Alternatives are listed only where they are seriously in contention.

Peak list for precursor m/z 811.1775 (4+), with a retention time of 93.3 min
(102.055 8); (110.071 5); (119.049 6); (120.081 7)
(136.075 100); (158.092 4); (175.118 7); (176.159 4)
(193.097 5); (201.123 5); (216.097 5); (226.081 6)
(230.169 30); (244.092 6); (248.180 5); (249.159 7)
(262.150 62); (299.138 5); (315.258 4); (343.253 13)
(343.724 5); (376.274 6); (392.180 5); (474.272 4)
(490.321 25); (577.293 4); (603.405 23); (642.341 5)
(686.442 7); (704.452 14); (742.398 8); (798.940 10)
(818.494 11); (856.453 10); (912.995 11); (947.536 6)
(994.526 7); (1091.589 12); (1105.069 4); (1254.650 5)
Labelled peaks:
175.118 → y1 +R
262.150 → y2 +S
577.293 → y5 +VTD
642.341 → y8²⁺ +YK[TMT6plex]E[Carbamidomethyl]
742.398 → y10²⁺ +SL
798.940 → y11²⁺ +I
856.453 → y12²⁺ +D
912.995 → y13²⁺ +L
994.526 → y14²⁺ +Y
343.253 → b1 +[TMT6plex]-L
490.321 → b2 +F
603.405 → b3 +L
704.452 → b4 +T
818.494 → b5 +N
947.536 → b6 +E
1091.589 → b8 +SG
1254.650 → b9 +Y
158.092 → y1-NH3
686.442 → b4-H2O
315.258 → a1
201.123 → internal-IS
216.097 → internal-TN
226.081 → internal-NE-H2O
244.092 → internal-NE
392.180 → internal-YLD
102.055 → Imm-E
120.081 → Imm-F
136.075 → Imm-Y
230.169 → tag ion
Likeliest peptide: [TMT6plex]-LFLTNESGYYLDISLYK[TMT6plex]E[Carbamidomethyl]VTDSR, probability 50% or [TMT6plex]-LFLTNESGYYLDISLYK[TMT6plex]EVTD[Carbamidomethyl]SR, probability 25%
The site of the modification is ambiguous.

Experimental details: Sample organism: Mus musculus. The sample: material: CD4+ T cell blasts; extract: streptavidin affinity purification; mixed: p110δ-AviTag vs control pull-down, unstimulated vs TCR-stimulated. Digestion: trypsin. The measurements used Q Exactive Plus as the mass spectrometer and HCD for fragmentation.